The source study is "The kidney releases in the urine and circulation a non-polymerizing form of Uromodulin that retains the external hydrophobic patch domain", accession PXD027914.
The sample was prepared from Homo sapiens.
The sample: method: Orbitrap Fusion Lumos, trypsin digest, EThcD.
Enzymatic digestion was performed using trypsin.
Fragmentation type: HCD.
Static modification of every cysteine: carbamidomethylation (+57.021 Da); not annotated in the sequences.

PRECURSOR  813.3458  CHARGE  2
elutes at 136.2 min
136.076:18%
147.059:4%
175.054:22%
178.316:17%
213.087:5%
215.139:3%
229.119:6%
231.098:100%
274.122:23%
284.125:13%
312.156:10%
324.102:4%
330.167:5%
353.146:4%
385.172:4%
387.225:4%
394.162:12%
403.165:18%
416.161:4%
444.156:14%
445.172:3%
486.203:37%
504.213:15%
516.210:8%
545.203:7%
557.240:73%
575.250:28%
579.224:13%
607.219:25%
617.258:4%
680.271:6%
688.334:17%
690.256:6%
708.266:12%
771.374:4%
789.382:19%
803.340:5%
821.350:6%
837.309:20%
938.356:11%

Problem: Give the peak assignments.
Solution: 231.098 = y2, 557.240 = b5-H2O, 486.203 = b4-H2O, 575.250 = b5, 607.219 = y5-H2O, 274.122 = b2, 175.054 = b1, 837.309 = y7, 789.382 = b7, 403.165 = b3, 136.076 = immonium Y, 688.334 = b6, 504.213 = b4, 444.156 = internal PDAC, 284.125 = internal PDA, 394.162 = y3, 938.356 = y8, 312.156 = internal VET-H2O, 229.119 = internal VE, 330.167 = internal VET, 213.087 = y2-H2O, 771.374 = b7-H2O, 387.225 = internal TALT, 147.059 = a1, 385.172 = internal TPDA, 324.102 = internal CY, 215.139 = internal LT

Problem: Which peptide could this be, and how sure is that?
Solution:
1) [Carbamyl]-MVETALTPDACYPD: 90%

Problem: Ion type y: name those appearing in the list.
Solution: y2, y3, y7 and y8.

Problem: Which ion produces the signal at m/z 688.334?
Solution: The peak at m/z 688.334 is b6: the first 6 residues (MVETAL), charge 1+.

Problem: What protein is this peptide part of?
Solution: Immunoglobulin J chain (JCHAIN, P01591), residues 146 to 159.

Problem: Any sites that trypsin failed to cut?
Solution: None present.